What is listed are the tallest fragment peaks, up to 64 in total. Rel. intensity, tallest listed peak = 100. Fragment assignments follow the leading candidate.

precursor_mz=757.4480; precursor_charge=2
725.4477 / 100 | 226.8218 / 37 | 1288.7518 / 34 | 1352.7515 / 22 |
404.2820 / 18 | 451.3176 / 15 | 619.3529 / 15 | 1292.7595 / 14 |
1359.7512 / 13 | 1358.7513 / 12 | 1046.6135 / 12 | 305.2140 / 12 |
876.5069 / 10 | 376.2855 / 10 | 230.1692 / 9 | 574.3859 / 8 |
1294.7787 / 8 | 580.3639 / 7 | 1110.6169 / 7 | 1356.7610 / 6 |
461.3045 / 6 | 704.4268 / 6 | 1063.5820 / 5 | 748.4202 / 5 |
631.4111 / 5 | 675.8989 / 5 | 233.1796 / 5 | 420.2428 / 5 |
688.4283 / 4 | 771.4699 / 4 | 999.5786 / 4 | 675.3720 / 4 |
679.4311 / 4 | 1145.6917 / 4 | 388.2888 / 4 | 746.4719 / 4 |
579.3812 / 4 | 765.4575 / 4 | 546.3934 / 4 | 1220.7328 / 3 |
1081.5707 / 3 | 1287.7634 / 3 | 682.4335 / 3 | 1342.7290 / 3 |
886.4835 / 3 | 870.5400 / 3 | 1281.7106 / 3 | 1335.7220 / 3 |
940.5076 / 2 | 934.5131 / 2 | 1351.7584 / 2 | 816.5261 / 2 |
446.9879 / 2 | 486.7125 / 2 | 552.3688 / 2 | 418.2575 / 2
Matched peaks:
305.2140: intact tag
376.2855: a1
404.2820: b1
451.3176: y1
461.3045: b2
546.3934: a3
574.3859: b3
580.3639: y2
631.4111: b4
679.4311: y3
688.4283: b5
725.4477: p-CH4SO++
771.4699: b6-CH4SO
870.5400: b7-CH4SO
876.5069: y6-CH4SO
940.5076: y6
999.5786: b8-CH4SO
1046.6135: y8-CH4SO
1063.5820: b8
1110.6169: y8
Shortlist:
1. [+304.2071]-VGLGGM[+15.9949]VEK[+304.2071] | 0.99
Elemental formula: C54[13C]14H118N12[15N]4O19S | Calculated monoisotopic mass: 1512.8831 Da | Error: -1.1 ppm | Explained intensity: 48% | Cleavages seen: 8 of 8 | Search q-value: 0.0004 | Taxon: Bdellovibrio bacteriovorus | Precursor neutral mass: 1512.881 Da | Order not shown by the fragments: none

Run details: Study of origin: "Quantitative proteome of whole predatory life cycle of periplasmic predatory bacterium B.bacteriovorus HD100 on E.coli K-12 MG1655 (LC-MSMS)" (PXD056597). In terms of species, the sample is from Bdellovibrio bacteriovorus HD100. Experimental condition: strain: HD100 and K-12 MG1655; material: cell pellet; genotype: wild type; medium: Ca/HEPES buffer. Proteins were subjected to digestion with trypsin. The peptides were measured on Orbitrap Fusion Lumos.